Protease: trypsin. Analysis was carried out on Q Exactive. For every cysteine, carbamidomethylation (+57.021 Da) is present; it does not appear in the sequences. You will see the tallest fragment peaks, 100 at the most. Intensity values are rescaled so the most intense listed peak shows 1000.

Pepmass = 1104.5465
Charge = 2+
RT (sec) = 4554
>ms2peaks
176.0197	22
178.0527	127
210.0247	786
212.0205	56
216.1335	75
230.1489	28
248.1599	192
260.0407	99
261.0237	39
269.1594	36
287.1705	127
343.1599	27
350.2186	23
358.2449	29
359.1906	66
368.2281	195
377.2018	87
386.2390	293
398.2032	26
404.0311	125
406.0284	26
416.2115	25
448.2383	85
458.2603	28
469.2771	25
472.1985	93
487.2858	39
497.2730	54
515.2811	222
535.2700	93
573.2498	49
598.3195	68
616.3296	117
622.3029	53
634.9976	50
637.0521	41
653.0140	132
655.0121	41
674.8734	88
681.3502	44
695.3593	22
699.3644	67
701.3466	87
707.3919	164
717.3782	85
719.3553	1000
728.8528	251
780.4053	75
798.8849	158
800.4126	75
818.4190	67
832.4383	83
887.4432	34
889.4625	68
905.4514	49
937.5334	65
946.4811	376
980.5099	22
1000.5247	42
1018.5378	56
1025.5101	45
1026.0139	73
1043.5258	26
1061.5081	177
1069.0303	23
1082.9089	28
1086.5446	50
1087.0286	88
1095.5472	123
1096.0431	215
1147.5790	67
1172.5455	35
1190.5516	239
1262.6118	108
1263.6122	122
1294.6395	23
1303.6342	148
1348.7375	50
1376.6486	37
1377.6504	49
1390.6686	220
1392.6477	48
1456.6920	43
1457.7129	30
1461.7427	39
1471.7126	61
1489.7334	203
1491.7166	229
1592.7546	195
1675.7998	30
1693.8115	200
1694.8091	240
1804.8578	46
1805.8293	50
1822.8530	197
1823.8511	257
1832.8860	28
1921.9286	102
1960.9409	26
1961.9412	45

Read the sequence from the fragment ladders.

With m/z 1104.5465 and charge 2+, the precursor has a neutral mass of 2207.078 Da.

From a start of water plus a proton (19.018), the y ions read from the C-terminal end:
y2 248.1599: +229.1421 = a gap that may be K + T (this step gives no order)
y3 377.2018: +129.0419 = E
y4 448.2383: +71.0365 = A
y5 535.2700: +87.0317 = S
y6 622.3029: +87.0329 = S
y7 719.3553: +97.0524 = P
y8 832.4383: +113.0830 = L/I
y9 889.4625: +57.0242 = G
y10 946.4811: +57.0186 = G
y11 1061.5081: +115.0270 = possibly D
y12 1190.5516: +129.0435 = E
y13 1303.6342: +113.0826 = L/I
y14 1390.6686: +87.0344 = S
y15 1491.7166: +101.0480 = T
y16 1592.7546: +101.0380 = T
y17 1693.8115: +101.0569 = T
y18 1822.8530: +129.0415 = E
y19 1921.9286: +99.0756 = V
Remainder from the last y ion to MH+: 286.16 = a gap of unknown composition

In the b series, reading runs from the N-terminus and begins at a proton (1.007):
b(n) 287.1705: +286.1632 = a gap of unknown composition
b(n) 386.2390: +99.0685 = V
b(n) 515.2811: +129.0421 = E
b(n) 616.3296: +101.0485 = T
b(n) 717.3782: +101.0486 = T
b(n) 818.4190: +101.0408 = T
b(n) 905.4514: +87.0324 = S
b(n) 1018.5378: +113.0864 = L/I
b(n) 1147.5790: +129.0412 = E
b(n) 1262.6118: +115.0328 = possibly D
b(n) 1376.6486: +114.0368 = possibly N, or G + G
b(n) 1489.7334: +113.0848 = L/I
b(n) 1960.9409: +471.2075 = a gap of unknown composition
Last b ion to whole peptide (MH+, less water): 229.13 = a gap that may be K + T (this step gives no order)

These steps get as far as [286.1632]VETTTSLE[115.0328]GGLPSSAE[229.1421], leaving the gaps open. I and L are not distinguished.

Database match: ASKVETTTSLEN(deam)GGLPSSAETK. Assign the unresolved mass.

286.1632: ASK, 286.164 by calculation
115.0328: N(deam), 115.027 by calculation
229.1421: TK, 229.143 by calculation
The whole peptide comes to 2207.081 Da, against 2207.078 measured.

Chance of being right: 0.99
Labelled peaks: 216.1335 internal SK | 230.1489 y2-H2O | 248.1599 y2 | 269.1594 b3-H2O | 287.1705 b3 | 343.1599 internal N(deam)GGL | 358.2449 a4 | 359.1906 y3-H2O | 368.2281 b4-H2O | 377.2018 y3 | 386.2390 b4 | 448.2383 y4 | 458.2603 internal KVET | 487.2858 a5 | 497.2730 b5-H2O | 515.2811 b5 | 535.2700 y5 | 573.2498 internal PSSAET | 598.3195 b6-H2O | 616.3296 b6 | 622.3029 y6 | 699.3644 b7-H2O | 701.3466 y7-H2O | 717.3782 b7 | 719.3553 y7 | 800.4126 b8-H2O | 818.4190 b8 | 832.4383 y8 | 887.4432 b9-H2O | 889.4625 y9 | 905.4514 b9 | 946.4811 y10 | 1000.5247 b10-H2O | 1018.5378 b10 | 1025.5101 y20++ | 1026.0139 y20++ M+1 | 1061.5081 y11 | 1069.0303 y21++ | 1095.5472 precursor-H2O++ | 1096.0431 precursor-H2O++ M+1 | 1147.5790 b11 | 1172.5455 y12-H2O | 1190.5516 y12 | 1262.6118 b12 | 1263.6122 b12 M+1 | 1303.6342 y13 | 1376.6486 b14 | 1377.6504 b14 M+1 | 1390.6686 y14 | 1461.7427 a15 | 1471.7126 b15-H2O | 1489.7334 b15 | 1491.7166 y15 | 1592.7546 y16 | 1675.7998 y17-H2O | 1693.8115 y17 | 1694.8091 y17 M+1 | 1805.8293 y18-NH3 | 1822.8530 y18 | 1823.8511 y18 M+1 | 1921.9286 y19 | 1960.9409 b20 | 1961.9412 b20 M+1